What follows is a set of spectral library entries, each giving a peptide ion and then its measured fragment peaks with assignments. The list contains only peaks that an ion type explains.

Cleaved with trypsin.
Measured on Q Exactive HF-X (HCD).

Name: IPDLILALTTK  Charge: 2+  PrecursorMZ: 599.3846
129.104	94	y1-H2O
147.115	104	y1
183.151	164	a2
211.146	99	b2
248.163	98	y2
326.175	606	b3
349.214	82	y3
411.263	172	a4
439.259	258	b4
533.337	257	y5
542.841	999	y10^2
552.352	105	b5
646.422	595	y6
759.507	363	y7
872.594	311	y8
987.622	442	y9
1084.678	269	y10
Conf.: 99%

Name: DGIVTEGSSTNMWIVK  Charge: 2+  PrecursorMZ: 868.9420
129.104	116	y1-H2O
130.088	61	y1-NH3
143.120	33	int GI-CO
147.115	157	y1
159.093	51	immonium W
171.115	34	int GI
173.058	34	b2
173.131	42	int VT-CO
183.116	55	int VT-H2O
185.167	36	int IV-CO
201.126	146	int VT
203.105	34	int TE-CO
213.163	28	int IV
231.100	59	int TE
246.185	166	y2
258.148	216	a3
270.186	25	int GIV
286.144	999	b3
288.124	35	int TEG
312.159	48	int VTE-H2O
330.170	23	int VTE
357.218	28	a4
359.269	123	y3
385.214	137	b4
387.193	58	int VTEG
399.243	36	int WIV
458.268	29	a5
468.249	57	b5-H2O
486.264	67	b5
545.350	143	y4
597.297	70	b6-H2O
615.310	28	b6
676.394	39	y5
717.363	24	y13-H2O^2
790.447	48	y6
859.939	22	precursor-H2O^2
891.482	69	y7
978.522	145	y8
1065.552	123	y9
1104.563	25	y10-H2O
1105.552	26	y10-NH3
1122.575	452	y10
1251.620	226	y11
1334.651	49	y12-H2O
1352.670	429	y12
1451.742	109	y13
Conf.: 99%